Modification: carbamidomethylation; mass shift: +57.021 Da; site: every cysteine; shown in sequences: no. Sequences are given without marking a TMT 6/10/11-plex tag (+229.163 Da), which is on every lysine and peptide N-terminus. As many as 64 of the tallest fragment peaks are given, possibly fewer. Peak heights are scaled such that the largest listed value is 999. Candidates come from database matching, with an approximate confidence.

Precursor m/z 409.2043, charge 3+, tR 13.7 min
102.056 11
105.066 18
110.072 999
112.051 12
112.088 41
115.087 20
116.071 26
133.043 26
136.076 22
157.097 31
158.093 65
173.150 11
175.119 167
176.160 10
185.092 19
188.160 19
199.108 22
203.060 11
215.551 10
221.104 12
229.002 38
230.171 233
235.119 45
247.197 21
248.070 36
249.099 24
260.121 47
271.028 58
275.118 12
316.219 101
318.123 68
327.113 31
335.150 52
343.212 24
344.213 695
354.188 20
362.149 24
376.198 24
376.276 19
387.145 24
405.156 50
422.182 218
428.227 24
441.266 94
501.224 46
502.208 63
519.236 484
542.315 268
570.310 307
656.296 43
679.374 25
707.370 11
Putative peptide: NPEHPSCR (near certain, 99%)
Modifications: only the fixed ones; Calculated mass: 1224.5872 Da; Explained intensity: 89%; Bond coverage: 7 of 7; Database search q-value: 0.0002; Order not shown by the fragments: none
Explained peaks:
* 175.119 = y1+ +R
* 335.150 = y2+ +C
* 422.182 = y3+ +S
* 519.236 = y4+ +P
* 260.121 = y4++
* 656.296 = y5+ +H
* 344.213 = b1+ +N
* 441.266 = b2+ +P
* 570.310 = b3+ +E
* 707.370 = b4+ +H
* 354.188 = b4++
* 158.093 = y1-NH3+
* 318.123 = y2-NH3+
* 405.156 = y3-NH3+
* 501.224 = y4-H2O+
* 502.208 = y4-NH3+
* 316.219 = a1+
* 542.315 = a3+
* 679.374 = a4+
* 157.097 = PS-CO internal
* 185.092 = PS internal
* 235.119 = HP internal
* 248.070 = SC internal
* 102.056 = imm. E
* 110.072 = imm. H
* 112.088 = imm. R-NH3
* 133.043 = imm. C(cam)
* 230.171 = whole tag

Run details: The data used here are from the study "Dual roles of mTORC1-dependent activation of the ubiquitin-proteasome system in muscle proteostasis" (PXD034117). Derived from Mus musculus. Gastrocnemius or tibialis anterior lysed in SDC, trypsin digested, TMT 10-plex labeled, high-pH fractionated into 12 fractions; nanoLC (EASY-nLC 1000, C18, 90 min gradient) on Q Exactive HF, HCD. Conditions of this sample: material: skeletal muscle. For digestion, trypsin was used. Instrument = Q Exactive HF.